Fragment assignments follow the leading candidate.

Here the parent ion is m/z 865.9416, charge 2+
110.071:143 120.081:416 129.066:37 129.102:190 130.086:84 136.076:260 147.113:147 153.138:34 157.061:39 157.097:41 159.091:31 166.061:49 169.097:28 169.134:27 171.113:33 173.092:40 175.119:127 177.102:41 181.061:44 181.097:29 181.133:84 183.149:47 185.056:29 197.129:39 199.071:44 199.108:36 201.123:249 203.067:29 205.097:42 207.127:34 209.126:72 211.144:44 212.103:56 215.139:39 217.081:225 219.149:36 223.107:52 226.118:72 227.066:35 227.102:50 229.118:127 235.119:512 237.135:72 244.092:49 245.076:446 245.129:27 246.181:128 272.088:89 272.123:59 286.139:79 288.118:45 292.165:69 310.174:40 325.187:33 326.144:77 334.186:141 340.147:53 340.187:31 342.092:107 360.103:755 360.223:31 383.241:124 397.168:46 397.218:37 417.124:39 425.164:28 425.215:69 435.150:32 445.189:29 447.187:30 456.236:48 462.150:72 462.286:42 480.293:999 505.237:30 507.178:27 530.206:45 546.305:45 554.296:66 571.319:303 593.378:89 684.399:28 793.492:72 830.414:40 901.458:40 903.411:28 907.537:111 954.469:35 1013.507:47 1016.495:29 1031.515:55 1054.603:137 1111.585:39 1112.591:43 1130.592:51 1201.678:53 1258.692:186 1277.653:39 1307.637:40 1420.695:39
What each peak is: 147.113 [y_1 +K], 246.181 [y_2 +V], 383.241 [y_3 +H], 480.293 [y_4 +P], 593.378 [y_5 +L], 793.492 [y_7 +SL], 907.537 [y_8 +N], 1054.603 [y_9 +F], 1201.678 [y_10 +F], 1258.692 [y_11 +G], 245.076 [b_2 +DE], 360.103 [b_3 +D], 530.206 [b_5 +IG], 129.102 [y_1-H2O], 130.086 [y_1-NH3], 227.066 [b_2-H2O], 342.092 [b_3-H2O], 217.081 [a_2], 171.113 [int IG], 177.102 [int GF-CO], 183.149 [int LP-CO], 201.123 [int SL], 205.097 [int GF], 211.144 [int LP], 229.118 [int DI], 235.119 [int PH], 237.135 [int HV], 286.139 [int DIG], 334.186 [int PHV], 110.071 [immonium H], 120.081 [immonium F]
Top candidate: DEDIGFFNSLLPHVK (50%) / DEDIGFFNSLIPHVK (50%)
Leucine and isoleucine cannot be told apart here.
Neutral mass: 1729.869 Da

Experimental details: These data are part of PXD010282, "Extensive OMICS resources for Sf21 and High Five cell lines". Species listed for the study: Spodoptera frugiperda and Trichoplusia ni. Recorded for this sample: strain: Sf21; material: cells; extract: tryptic peptides, high pH reversed-phase prefractionated; method: MaxQuant Andromeda peak list, HCD FTMS. For digestion, trypsin was used. Fragment m/z values are singly charged equivalents where a charge could be assigned, and as recorded otherwise.